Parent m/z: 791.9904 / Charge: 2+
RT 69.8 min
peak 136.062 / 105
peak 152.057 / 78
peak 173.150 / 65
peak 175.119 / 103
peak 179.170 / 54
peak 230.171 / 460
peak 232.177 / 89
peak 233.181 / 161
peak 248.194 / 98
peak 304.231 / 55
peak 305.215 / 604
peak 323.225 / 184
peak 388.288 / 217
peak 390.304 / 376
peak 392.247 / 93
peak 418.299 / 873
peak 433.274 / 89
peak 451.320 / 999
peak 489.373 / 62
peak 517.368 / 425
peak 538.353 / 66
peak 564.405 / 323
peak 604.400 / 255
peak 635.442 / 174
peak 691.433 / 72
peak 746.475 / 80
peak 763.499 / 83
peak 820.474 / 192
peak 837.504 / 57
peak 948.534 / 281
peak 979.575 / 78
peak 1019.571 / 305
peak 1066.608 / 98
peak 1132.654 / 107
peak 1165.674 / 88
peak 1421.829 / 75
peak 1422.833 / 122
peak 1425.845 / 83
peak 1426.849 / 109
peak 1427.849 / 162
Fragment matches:
- y1, 451.320
- y2, 564.405
- y3, 635.442
- y4, 763.499
- y6, 979.575
- y7, 1066.608
- y8, 1165.674
- b1, 418.299
- b2, 517.368
- b3, 604.400
- b4, 691.433
- b5, 820.474
- b6, 948.534
- b7, 1019.571
- b8, 1132.654
- y4-17, 746.475
- a1, 390.304
- a2, 489.373
- whole tag, 305.215
Best candidate: (tmtpro)-LVSSEQALK(tmtpro) - 0.99
Mods: a TMTpro tag on the N-terminus and a TMTpro tag on K9
Elemental formula: C58[13C]14H125N13[15N]4O21
Precursor mass error: +4.8 ppm
Share of listed intensity explained: 68%
Cleavages seen: 8 of 8
Protein match: Integrator complex subunit 11 (Ints11, Q9CWS4)
Protein's organism: Mus musculus

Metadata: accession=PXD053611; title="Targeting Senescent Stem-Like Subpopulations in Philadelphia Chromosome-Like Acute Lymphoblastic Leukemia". The specimen is from Mus musculus. The study looks for mechanisms of therapeutic escape in CRLF2-rearranged Ph-like acute lymphoblastic leukemia patient-derived xenografts treated in vivo with the JAK inhibitor ruxolitinib. Leukemia cells harvested at five treatment timepoints from two xenograft models were combined in one TMT16 phosphoproteomics pool. The pool was fractionated, and each run is one fraction. Recorded for this sample: run type: fraction series; material: leukemia cells from xenograft; health: CRLF2-rearranged Ph-like B-cell acute lymphoblastic leukemia; treatment: ruxolitinib in vivo; extract: TiO2 phosphopeptide enrichment; mixed channels: ruxolitinib 0, 3, 7, 28, 56 days in two xenograft models; fraction: 20. Protein digestion was performed with trypsin. Peptides were fragmented with HCD and the spectra were recorded on Q Exactive HF.